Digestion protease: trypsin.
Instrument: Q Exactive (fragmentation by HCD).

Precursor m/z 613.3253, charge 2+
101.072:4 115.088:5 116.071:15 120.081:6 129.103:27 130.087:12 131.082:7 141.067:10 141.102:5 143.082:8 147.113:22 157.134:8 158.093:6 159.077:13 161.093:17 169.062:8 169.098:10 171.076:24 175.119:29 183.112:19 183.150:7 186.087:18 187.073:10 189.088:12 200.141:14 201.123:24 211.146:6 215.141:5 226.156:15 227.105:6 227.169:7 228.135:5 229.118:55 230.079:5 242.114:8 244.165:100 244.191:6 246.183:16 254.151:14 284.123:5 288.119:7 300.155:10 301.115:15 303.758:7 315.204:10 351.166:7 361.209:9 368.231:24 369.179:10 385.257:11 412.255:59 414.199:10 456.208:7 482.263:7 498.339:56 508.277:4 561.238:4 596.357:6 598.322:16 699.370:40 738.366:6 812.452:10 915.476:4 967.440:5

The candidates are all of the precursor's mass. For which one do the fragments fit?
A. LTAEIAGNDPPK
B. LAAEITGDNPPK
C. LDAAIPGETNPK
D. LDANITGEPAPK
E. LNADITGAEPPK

LDANITGEPAPK, option D.

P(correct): 99%
Fragment assignments:
  147.113 y1 +K
  244.165 y2 +P
  315.204 y3 +A
  412.255 y4 +P
  598.322 y6 +GE
  699.370 y7 +T
  812.452 y8 +I
  229.118 b2 +LD
  300.155 b3 +A
  414.199 b4 +N
  129.103 y1-H2O
  130.087 y1-NH3
  226.156 y2-H2O
  201.123 a2
  284.123 int(GEP)
  288.119 int(TGE)
  301.115 int(DAN)
Apparently also in the isolation window: TSANDTEFDVK (2+, m/z 613.78): b2 189.088, y2 246.183, y3 361.209, y4 508.277, y6 738.366, y8 967.440